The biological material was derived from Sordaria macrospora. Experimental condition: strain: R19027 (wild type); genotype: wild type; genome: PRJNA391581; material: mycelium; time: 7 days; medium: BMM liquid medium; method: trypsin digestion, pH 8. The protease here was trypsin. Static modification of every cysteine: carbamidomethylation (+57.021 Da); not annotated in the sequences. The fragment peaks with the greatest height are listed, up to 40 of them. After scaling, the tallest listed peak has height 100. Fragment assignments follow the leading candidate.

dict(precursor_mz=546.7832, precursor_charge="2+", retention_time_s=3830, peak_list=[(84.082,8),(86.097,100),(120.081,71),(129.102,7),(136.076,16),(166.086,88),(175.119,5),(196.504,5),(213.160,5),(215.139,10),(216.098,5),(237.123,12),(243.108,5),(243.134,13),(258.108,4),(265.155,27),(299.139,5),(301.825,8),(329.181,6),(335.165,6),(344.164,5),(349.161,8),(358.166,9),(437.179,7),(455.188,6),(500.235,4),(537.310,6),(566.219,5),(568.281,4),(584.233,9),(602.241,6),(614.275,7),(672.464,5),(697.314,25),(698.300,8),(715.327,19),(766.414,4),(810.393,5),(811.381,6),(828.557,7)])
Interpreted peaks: 166.086 y1 +F, 265.155 y2 +V, 243.134 b2 +IE, 500.235 b4 +EQ, 614.275 b5 +N, 715.327 b6 +T, 697.314 b6-H2O, 698.300 b6-NH3, 810.393 b7-H2O, 811.381 b7-NH3, 215.139 a2, 213.160 internal-LV, 216.098 internal-NT, 243.108 internal-QN, 258.108 internal-EQ, 329.181 internal-NTL, 86.097 immonium L/I, 120.081 immonium F
Leading candidate: IEEQNTLVF
Confidence: near certain, 99%
PTMs: none
Formula: C49H77N11O17
Monoisotopic mass: 1091.5499 Da
Backbone bonds with an ion: 6 of 8
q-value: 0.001
Protein: Large ribosomal subunit protein uL23 N-terminal domain-containing protein (SMACR_07091, A0A8S8ZJ41)
Residues: 89-97
Specificity: one end was not made by the enzyme